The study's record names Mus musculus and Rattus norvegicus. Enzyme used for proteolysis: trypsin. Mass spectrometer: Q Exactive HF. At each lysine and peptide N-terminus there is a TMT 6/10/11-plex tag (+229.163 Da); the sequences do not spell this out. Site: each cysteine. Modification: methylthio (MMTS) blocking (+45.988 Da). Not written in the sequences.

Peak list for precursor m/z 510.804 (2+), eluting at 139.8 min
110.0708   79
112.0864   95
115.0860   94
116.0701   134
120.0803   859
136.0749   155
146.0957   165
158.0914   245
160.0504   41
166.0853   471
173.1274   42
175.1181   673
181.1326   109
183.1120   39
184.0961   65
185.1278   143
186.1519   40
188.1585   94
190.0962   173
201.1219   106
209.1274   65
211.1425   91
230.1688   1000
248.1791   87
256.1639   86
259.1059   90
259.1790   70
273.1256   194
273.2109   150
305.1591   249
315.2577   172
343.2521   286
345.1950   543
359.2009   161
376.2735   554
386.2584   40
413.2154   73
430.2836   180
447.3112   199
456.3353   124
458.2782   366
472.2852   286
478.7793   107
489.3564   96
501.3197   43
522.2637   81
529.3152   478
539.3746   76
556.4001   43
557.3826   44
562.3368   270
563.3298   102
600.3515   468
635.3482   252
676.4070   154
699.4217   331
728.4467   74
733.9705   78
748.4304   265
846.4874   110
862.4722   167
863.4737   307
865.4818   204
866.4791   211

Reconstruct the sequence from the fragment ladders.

The precursor ion at m/z 510.804 carries charge 2+, so its neutral mass is 1019.593 Da.

In the y series, reading runs from the C-terminus and begins at water plus a proton (19.018):
y1 175.1181: +156.1003 = R
y? 563.3298: +388.2117 = an unresolved gap
y? 676.4070: +113.0772 = L/I
Beyond the last y ion, up to the whole peptide (MH+): 344.19 = D with the terminal +229.16

The b ions, taken from the N-terminus, build up from a proton (1.007):
b1 345.1950: +344.1877 = D with the terminal +229.16
b2 458.2782: +113.0832 = L/I
b3 529.3152: +71.0370 = A
b4 600.3515: +71.0363 = A
b5 699.4217: +99.0702 = V
b6 846.4874: +147.0657 = F
Last b ion to MH+ minus water: 156.10 = R

The assignment is DIAAVFR, and calculation gives its mass as 1019.597 Da. The masses do not tell L from I, so that choice is not read from the ladders.

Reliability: 99%
Labelled peaks:
| m/z | ion |
|---|---|
| 230.1688 | tag ion |
| 120.0803 | imm F |
| 175.1181 | y1 |
| 345.1950 | b1 |
| 529.3152 | b3 |
| 600.3515 | b4 |
| 458.2782 | b2 |
| 699.4217 | b5 |
| 305.1591 | y2-NH3 |
| 158.0914 | y1-NH3 |
| 430.2836 | a2 |
| 676.4070 | y6 |
| 846.4874 | b6 |
| 563.3298 | y5 |
| 112.0864 | imm R-NH3 |
| 256.1639 | int. IAA |
| 501.3197 | a3 |